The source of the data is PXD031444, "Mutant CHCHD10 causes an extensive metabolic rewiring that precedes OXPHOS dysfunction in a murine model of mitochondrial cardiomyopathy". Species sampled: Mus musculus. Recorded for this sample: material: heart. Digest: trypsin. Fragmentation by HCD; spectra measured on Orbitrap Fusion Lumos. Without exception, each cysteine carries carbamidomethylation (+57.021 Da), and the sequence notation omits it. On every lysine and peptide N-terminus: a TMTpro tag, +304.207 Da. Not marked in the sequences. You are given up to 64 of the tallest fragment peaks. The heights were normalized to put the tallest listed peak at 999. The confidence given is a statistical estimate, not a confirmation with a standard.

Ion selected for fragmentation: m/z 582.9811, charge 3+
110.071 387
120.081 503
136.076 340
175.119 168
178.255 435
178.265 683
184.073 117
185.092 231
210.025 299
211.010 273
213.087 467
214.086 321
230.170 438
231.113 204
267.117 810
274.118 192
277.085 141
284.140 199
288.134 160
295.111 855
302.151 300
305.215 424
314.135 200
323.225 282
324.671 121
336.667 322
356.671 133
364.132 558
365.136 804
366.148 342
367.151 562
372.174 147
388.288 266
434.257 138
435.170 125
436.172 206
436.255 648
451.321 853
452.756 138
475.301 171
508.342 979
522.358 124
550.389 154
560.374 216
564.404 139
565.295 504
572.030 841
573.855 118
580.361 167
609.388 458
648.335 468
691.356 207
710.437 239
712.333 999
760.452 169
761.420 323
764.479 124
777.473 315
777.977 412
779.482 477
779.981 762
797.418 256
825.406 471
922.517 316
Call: MEM[Oxidation]LPDTTGK (0.99)
Mods: oxidation on M3
Chemical formula: C62[13C]14H129N13[15N]4O24S2
Theoretical neutral mass: 1745.9189 Da
Explained intensity: 28%
Backbone bonds with an ion: 8 of 9
Observed mass: 1745.921 Da
Assigned peaks: 305.215 cleaved tag, 314.135 internal PDT, 436.255 b1, 451.321 y1, 452.756 y6-H2O++, 508.342 y2, 565.295 b2, 609.388 y3, 648.335 b3-CH4SO, 710.437 y4, 712.333 b3, 761.420 b4-CH4SO, 922.517 y6